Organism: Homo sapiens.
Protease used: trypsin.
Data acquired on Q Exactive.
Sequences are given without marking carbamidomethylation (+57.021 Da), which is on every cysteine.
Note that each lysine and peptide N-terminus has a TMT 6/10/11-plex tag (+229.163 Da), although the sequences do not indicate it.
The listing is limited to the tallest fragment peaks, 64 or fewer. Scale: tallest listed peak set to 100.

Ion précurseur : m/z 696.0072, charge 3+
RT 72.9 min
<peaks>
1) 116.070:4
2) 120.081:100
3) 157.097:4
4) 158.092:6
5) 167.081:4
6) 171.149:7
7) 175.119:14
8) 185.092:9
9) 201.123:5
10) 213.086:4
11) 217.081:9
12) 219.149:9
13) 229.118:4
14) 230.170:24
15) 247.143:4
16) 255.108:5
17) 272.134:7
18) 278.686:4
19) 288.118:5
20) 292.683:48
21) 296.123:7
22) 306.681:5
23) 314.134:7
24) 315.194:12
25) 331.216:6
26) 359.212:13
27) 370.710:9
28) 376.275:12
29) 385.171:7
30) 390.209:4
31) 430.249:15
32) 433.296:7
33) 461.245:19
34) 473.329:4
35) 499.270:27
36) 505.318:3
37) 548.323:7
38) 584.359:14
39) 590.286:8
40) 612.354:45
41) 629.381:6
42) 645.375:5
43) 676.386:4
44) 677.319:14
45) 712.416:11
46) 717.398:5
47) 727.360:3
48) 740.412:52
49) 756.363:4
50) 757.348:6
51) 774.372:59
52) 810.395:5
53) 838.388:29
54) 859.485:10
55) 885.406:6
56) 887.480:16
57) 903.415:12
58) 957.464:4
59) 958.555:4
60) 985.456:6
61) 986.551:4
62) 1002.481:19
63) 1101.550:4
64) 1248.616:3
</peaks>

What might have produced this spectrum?
EAS(ph)LQFVVEPSEATNR
Match confidence: near certain

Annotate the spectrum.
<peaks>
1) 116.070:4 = unknown
2) 120.081:100 = immonium F
3) 157.097:4 = internal-PS-CO
4) 158.092:6 = y1-NH3+
5) 167.081:4 = internal-PS-H2O
6) 171.149:7 = unknown
7) 175.119:14 = y1+
8) 185.092:9 = internal-PS
9) 201.123:5 = internal-VE-CO
10) 213.086:4 = unknown
11) 217.081:9 = internal-SE
12) 219.149:9 = internal-FV-CO
13) 229.118:4 = internal-VE
14) 230.170:24 = tag ion
15) 247.143:4 = internal-FV
16) 255.108:5 = unknown
17) 272.134:7 = y2-NH3+
18) 278.686:4 = unknown
19) 288.118:5 = internal-SEA
20) 292.683:48 = unknown
21) 296.123:7 = internal-EPS-H2O
22) 306.681:5 = unknown
23) 314.134:7 = internal-EPS
24) 315.194:12 = unknown
25) 331.216:6 = a1+
26) 359.212:13 = b1+
27) 370.710:9 = unknown
28) 376.275:12 = unknown
29) 385.171:7 = internal-PSEA
30) 390.209:4 = y3+
31) 430.249:15 = b2+
32) 433.296:7 = unknown
33) 461.245:19 = y4+
34) 473.329:4 = unknown
35) 499.270:27 = b3-H3PO4+
36) 505.318:3 = unknown
37) 548.323:7 = unknown
38) 584.359:14 = unknown
39) 590.286:8 = y5+
40) 612.354:45 = b4-H3PO4+
41) 629.381:6 = unknown
42) 645.375:5 = unknown
43) 676.386:4 = unknown
44) 677.319:14 = y6+
45) 712.416:11 = unknown
46) 717.398:5 = unknown
47) 727.360:3 = unknown
48) 740.412:52 = b5-H3PO4+
49) 756.363:4 = y7-H2O+
50) 757.348:6 = y7-NH3+
51) 774.372:59 = y7+
52) 810.395:5 = a5+
53) 838.388:29 = b5+
54) 859.485:10 = unknown
55) 885.406:6 = y8-H2O+
56) 887.480:16 = b6-H3PO4+
57) 903.415:12 = y8+
58) 957.464:4 = a6+
59) 958.555:4 = unknown
60) 985.456:6 = b6+
61) 986.551:4 = b7-H3PO4+
62) 1002.481:19 = y9+
63) 1101.550:4 = y10+
64) 1248.616:3 = y11+
</peaks>